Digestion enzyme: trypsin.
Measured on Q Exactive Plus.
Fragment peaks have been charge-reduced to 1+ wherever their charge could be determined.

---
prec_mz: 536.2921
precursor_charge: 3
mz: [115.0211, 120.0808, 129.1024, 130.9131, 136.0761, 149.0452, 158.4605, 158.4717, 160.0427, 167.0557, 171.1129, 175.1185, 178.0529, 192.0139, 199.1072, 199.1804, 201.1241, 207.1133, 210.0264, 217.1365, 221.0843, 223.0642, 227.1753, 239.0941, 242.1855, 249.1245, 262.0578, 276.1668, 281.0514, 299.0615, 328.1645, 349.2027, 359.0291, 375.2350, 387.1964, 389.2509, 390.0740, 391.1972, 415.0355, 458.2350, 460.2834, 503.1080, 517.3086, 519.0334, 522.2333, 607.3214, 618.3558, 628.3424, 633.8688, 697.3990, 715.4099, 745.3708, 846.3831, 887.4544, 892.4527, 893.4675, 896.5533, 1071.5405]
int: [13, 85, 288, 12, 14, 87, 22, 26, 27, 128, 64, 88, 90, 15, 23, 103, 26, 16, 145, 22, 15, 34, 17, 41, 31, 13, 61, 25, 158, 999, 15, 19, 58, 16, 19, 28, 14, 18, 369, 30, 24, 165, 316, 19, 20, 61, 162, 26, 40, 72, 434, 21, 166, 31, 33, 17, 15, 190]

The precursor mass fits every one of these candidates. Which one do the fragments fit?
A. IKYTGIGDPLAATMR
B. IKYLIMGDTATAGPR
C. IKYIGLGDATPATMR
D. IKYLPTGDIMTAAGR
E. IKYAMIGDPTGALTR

IKYAMIGDPTGALTR, candidate E. Number of matched b and y ions: 2 for A, 2 for B, 2 for C, 2 for D and 11 for E.

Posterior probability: 99%
Annotation:
136.08	imm Y
175.12	y1
242.19	b2
276.17	y2
349.20	y7-H2O^2+
389.25	y3
460.28	y4
517.31	y5
607.32	b5
618.36	y6
697.40	y7-H2O
715.41	y7
887.45	y9
892.45	b8